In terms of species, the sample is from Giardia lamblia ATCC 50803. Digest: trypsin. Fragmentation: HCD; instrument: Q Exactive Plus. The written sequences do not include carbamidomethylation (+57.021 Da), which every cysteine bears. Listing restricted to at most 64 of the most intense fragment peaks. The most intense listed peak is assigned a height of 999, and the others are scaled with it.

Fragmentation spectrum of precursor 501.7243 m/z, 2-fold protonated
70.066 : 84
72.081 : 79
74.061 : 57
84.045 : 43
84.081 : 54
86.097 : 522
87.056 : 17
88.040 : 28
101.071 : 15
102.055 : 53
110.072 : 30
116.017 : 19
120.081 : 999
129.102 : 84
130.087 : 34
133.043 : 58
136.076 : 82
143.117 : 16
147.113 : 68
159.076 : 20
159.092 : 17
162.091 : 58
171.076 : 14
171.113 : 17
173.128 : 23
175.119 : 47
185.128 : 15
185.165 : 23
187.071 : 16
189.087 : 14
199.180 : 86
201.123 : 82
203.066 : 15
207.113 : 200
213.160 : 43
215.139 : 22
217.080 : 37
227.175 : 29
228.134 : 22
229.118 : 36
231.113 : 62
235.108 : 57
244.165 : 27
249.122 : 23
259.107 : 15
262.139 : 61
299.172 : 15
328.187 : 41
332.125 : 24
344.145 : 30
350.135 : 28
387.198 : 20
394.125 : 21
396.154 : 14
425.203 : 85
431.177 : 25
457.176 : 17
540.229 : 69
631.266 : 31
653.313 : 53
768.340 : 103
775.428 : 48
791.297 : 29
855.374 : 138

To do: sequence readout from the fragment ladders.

The neutral mass of the precursor (m/z 501.7243, 2+) is 1001.434 Da.

y series, read from the C-terminus, beginning at water plus a proton (19.018):
y1 147.113: +128.095 = K
y2 262.139: +115.026 = D
y3 425.203: +163.064 = Y
y4 540.229: +115.026 = D
y5 653.313: +113.084 = L/I
y6 768.340: +115.027 = D
y7 855.374: +87.034 = S
MH+ minus the last y ion: 147.07 = F

b ions, from the N-terminus, starting at a proton (1.007):
b2 235.108: +234.101 = tentatively A + Y, or F + S, or H + P, order unknown
b3 350.135: +115.027 = D

We match the spectrum to FSDIDYDK, calculated mass 1001.434 Da. These steps cannot tell L from I.

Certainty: secure, 99%
Fragment ions: imm(K-NH3) = 84.08 | imm(L/I) = 86.10 | imm(D) = 88.04 | imm(F) = 120.08 | y1-H2O = 129.10 | y1-NH3 = 130.09 | imm(Y) = 136.08 | y1 = 147.11 | int(DI-CO) = 201.12 | int(SD) = 203.07 | a2 = 207.11 | int(DI) = 229.12 | b2 = 235.11 | y2 = 262.14 | b3-H2O = 332.13 | int(DID) = 344.15 | b3 = 350.14 | int(DYD) = 394.13 | y3 = 425.20 | int(SDID) = 431.18 | y4 = 540.23 | y5 = 653.31 | y6 = 768.34 | y7 = 855.37